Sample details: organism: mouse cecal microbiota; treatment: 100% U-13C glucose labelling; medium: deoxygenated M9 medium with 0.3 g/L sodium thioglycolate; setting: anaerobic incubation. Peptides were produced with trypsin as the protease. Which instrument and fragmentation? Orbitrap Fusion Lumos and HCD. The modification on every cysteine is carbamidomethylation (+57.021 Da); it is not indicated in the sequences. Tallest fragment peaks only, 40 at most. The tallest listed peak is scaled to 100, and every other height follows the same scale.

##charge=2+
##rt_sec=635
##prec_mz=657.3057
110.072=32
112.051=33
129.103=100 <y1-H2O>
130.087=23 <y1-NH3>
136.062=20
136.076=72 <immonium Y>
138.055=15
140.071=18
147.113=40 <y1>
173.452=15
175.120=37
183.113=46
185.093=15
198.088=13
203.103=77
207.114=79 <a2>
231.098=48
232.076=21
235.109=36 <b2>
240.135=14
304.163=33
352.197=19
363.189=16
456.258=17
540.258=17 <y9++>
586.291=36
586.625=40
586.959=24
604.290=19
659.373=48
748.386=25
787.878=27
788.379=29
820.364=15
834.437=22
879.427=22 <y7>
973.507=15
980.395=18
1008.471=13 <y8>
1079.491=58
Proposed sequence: AYAECESKLDK [90%]
Modified residues: only the fixed ones; Elemental formula: C55H88N14O21S; Backbone bonds with an ion: 4 of 10; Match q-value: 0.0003